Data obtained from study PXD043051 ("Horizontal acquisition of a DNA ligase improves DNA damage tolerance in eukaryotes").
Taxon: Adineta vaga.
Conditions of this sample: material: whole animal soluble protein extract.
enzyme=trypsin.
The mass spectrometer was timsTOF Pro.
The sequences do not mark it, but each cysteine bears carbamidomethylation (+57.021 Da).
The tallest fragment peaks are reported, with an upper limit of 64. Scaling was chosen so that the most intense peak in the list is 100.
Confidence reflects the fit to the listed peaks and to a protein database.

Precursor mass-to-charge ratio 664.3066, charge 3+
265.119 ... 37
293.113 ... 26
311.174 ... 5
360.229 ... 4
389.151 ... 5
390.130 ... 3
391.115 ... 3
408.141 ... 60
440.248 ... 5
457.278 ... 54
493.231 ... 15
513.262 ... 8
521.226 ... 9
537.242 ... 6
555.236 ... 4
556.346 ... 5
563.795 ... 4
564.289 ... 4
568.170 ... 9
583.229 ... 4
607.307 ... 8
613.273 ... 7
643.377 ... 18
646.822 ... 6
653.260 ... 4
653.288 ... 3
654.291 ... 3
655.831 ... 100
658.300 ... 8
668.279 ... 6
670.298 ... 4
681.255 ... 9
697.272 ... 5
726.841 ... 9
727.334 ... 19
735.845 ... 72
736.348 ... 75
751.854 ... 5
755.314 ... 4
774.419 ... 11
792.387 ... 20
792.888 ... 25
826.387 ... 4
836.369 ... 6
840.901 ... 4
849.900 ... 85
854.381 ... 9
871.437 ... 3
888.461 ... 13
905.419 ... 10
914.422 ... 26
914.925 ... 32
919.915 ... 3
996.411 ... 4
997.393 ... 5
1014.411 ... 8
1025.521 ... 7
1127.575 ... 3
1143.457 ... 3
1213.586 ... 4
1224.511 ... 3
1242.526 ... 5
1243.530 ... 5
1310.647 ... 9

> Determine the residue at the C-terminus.
It is lysine (K).

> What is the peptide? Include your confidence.
YEDICPSTHNMSVPNVK
Confidence: almost certain, 99%
Not ruled out: none found

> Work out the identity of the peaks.
265.119 a2, 293.113 b2, 311.174 internal VPN, 360.229 y3, 389.151 internal DIC, 390.130 b3-H2O, 408.141 b3, 440.248 y4-NH3, 457.278 y4, 493.231 a4, 513.262 y9^2, 521.226 b4, 537.242 internal PSTHN, 556.346 y5, 607.307 y11^2, 643.377 y6, 646.822 y12-H2O^2, 653.260 a5, 655.831 y12^2, 658.300 p-H2O^3, 668.279 internal PSTHNM, 681.255 b5, 726.841 y13-H2O^2, 727.334 y13-NH3^2, 735.845 y13^2, 736.348 y13^2 iso1, 774.419 y7, 792.387 y14^2, 792.888 y14^2 iso1, 840.901 y15-H2O^2, 849.900 y15^2, 871.437 y8-NH3, 888.461 y8, 905.419 y16-H2O^2, 914.422 y16^2, 914.925 y16^2 iso1, 1025.521 y9, 1213.586 y11, 1310.647 y12

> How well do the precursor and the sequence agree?
The theoretical value, m/z 664.3048, yields a relative error of +2.8 ppm.

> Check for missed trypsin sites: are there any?
Missed sites: 0.

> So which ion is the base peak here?
m/z 655.831 = y12^2; the last 12 residues (PSTHNMSVPNVK), charge 2+.